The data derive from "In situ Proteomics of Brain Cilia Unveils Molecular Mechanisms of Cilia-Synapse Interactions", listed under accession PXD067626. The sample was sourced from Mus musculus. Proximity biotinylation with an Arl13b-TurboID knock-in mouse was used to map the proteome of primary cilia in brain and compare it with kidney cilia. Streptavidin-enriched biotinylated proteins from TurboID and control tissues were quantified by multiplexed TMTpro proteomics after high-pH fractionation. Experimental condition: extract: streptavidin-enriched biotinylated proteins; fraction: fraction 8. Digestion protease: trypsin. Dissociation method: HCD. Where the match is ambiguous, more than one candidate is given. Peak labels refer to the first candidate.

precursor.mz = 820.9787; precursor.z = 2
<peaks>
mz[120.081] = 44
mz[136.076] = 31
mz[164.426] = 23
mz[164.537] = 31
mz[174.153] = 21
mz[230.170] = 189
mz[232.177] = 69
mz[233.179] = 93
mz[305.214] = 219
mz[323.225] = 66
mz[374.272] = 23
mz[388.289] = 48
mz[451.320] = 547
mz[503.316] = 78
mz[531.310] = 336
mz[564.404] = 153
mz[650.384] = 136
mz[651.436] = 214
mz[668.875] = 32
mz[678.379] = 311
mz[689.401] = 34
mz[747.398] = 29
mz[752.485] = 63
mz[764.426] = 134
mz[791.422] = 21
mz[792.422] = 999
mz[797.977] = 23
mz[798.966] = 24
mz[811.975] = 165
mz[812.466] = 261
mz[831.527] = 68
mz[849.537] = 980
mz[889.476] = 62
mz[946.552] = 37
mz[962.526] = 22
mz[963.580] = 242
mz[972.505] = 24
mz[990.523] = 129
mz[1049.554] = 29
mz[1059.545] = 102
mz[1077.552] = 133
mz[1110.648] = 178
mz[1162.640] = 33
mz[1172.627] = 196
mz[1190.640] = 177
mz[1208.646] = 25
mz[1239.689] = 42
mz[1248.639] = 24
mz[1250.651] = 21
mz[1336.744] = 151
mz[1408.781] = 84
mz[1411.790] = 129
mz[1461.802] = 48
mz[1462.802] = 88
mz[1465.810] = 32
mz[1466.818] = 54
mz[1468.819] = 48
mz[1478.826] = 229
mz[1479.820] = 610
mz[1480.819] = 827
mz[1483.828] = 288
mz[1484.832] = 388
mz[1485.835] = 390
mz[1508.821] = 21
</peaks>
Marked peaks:
451.320 → y1
564.404 → y2
651.436 → y3
752.485 → y4
849.537 → y5
963.580 → y6
1110.648 → y7
1239.689 → y8
531.310 → b2
678.379 → b3
792.422 → b4
889.476 → b5
990.523 → b6
1077.552 → b7
1190.640 → b8
831.527 → y5-H2O
946.552 → y6-NH3
972.505 → b6-H2O
1059.545 → b7-H2O
1172.627 → b8-H2O
374.272 → a1
503.316 → a2
650.384 → a3
764.426 → a4
962.526 → a6
1049.554 → a7
1162.640 → a8
811.975 → prec-H2O^2
812.466 → prec-NH3^2
120.081 → imm. F
305.214 → whole tag
Possible sequences:
  [TMTpro]-PEFNPTSIK[TMTpro] (0.99)
Molecular formula: C63[13C]14H123N13[15N]4O21
Precursor mass error: -0.1 ppm
Explained intensity: 59%
Bonds covered: 8 of 8
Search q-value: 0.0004
From protein: Dynactin subunit 4 (Dctn4, Q8CBY8)
Residues: 294-302
Order not shown by the fragments: none